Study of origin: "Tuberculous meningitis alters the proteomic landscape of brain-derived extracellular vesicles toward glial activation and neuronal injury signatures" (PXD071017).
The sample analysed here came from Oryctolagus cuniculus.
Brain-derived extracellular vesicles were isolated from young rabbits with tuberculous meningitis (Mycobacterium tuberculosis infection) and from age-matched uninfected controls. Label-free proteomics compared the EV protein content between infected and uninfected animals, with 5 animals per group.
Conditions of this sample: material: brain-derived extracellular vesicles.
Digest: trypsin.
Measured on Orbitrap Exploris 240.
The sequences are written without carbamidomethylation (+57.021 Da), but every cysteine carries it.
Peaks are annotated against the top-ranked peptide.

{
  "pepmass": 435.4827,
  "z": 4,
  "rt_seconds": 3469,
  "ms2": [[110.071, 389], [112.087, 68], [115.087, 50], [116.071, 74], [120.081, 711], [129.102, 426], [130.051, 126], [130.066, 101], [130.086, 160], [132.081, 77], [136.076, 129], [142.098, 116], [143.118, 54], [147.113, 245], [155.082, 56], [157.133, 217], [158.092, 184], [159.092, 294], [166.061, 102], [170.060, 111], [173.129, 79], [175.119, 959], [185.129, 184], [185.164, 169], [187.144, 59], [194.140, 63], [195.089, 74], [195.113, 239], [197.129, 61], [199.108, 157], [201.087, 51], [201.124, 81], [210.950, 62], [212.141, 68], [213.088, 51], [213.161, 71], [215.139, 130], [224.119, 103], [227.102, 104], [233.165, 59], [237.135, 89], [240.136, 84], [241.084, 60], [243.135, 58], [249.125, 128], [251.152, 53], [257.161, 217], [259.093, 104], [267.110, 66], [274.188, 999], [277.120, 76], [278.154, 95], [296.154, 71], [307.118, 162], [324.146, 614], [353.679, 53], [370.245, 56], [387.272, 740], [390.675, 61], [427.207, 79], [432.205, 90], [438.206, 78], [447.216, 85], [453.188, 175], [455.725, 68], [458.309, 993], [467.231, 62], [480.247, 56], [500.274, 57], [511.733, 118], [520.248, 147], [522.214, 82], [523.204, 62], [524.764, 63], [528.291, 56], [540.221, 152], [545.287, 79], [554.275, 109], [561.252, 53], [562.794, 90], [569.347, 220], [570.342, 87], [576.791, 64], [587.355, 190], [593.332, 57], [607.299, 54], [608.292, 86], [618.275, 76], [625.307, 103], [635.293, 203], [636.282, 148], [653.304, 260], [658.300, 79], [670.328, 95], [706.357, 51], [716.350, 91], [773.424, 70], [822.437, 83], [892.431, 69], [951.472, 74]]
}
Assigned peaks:
| m/z | ion |
|---|---|
| 274.19 | y2 |
| 458.31 | y4 |
| 175.12 | y1 |
| 387.27 | y3 |
| 324.15 | b2 |
| 110.07 | imm H |
| 159.09 | imm W |
| 653.30 | b5 |
| 569.35 | y5-18 |
| 157.13 | AL-28 internal |
| 257.16 | y2-17 |
| 635.29 | b5-18 |
| 587.36 | y5 |
| 185.13 | AL internal |
| 158.09 | y1-17 |
| 453.19 | b3 |
| 185.16 | LV-28 internal |
| 540.22 | b4 |
| 520.25 | b8(2+) |
| 215.14 | EL-28 internal |
| 511.73 | b8-17(2+) |
| 259.09 | EE internal |
| 625.31 | a5 |
| 447.22 | b7-17(2+) |
| 522.21 | b4-18 |
| 201.12 | SI internal |
| 173.13 | SI-28 internal |
| 296.15 | a2 |
| 213.16 | LV internal |
| 892.43 | b7-18 |
| 455.73 | b7(2+) |
| 112.09 | imm R-17 |
| 267.11 | HE internal |
| 576.79 | b9(2+) |
| 194.14 | y3(2+) |
| 241.08 | EE-18 internal |
| 243.14 | EL internal |
| 500.27 | IKEE internal |
| 370.25 | y3-17 |
| 201.09 | EA internal |
Assignment: WHESIKEELEALVR
Certainty: very high, 99%
Modifications: none
Calculated mass: 1737.9050 Da
Precursor error: -1.9 ppm
Backbone bonds with an ion: 11 of 13
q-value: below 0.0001
Taxon: Oryctolagus cuniculus
Stretches of unproven order: W1-H2, K6-E7